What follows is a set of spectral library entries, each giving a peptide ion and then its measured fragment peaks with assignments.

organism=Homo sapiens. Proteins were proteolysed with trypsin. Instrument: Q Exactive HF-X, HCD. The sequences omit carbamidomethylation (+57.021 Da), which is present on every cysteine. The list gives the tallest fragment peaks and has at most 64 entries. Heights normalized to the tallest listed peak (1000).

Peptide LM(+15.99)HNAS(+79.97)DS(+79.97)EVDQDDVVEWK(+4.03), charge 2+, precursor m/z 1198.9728
(248.19, 103)
(252.11, 184) "int(HN)"
(300.35, 130)
(334.19, 170) "b3-CH4SO"
(337.22, 937) "y2"
(398.19, 191) "b3"
(448.25, 524) "y3-H2O"
(466.26, 413) "y3"
(512.23, 245) "b4"
(519.27, 130) "b5-CH4SO"
(565.33, 414) "y4"
(583.27, 243) "b5"
(664.40, 261) "y5"
(767.32, 168) "b7-H3PO4"
(777.91, 224)
(778.41, 508)
(779.42, 553) "y6"
(779.90, 321)
(818.80, 111)
(894.45, 190) "y7"
(970.94, 352)
(1005.48, 118) "y8-NH3"
(1019.92, 330) "y17-H3PO4^2"
(1022.51, 336) "y8"
(1060.49, 194)
(1064.44, 106)
(1068.99, 495)
(1078.50, 148)
(1083.47, 128)
(1092.48, 313)
(1098.44, 115)
(1100.99, 659)
(1101.49, 1000)
(1109.99, 143)
(1117.98, 354)
(1119.51, 107) "y9-H2O"
(1137.54, 460) "y9"
(1141.48, 186)
(1149.99, 512) "prec-H3PO4^2"
(1150.48, 639)
(1162.43, 206) "b10-H3PO4"
(1180.46, 111)
(1236.60, 155) "y10"
(1277.45, 172) "b11-H3PO4"
(1365.64, 113) "y11"
(1434.68, 206) "y12-H3PO4"
(1435.65, 144)
(1471.69, 106)
(1532.65, 144) "y12"
(1533.63, 116)
(1549.68, 119)
(1554.78, 127)
(1555.83, 205)
(1556.82, 240)
(1557.78, 107)
(1558.81, 206)
(1559.79, 108)
(1618.67, 122)
(1636.62, 130)
(1671.66, 115)
(1689.76, 175)
(1716.68, 109) "y14-H3PO4"
(1735.70, 186)
(1787.73, 137) "y15-H3PO4"
Confidence in the match: very high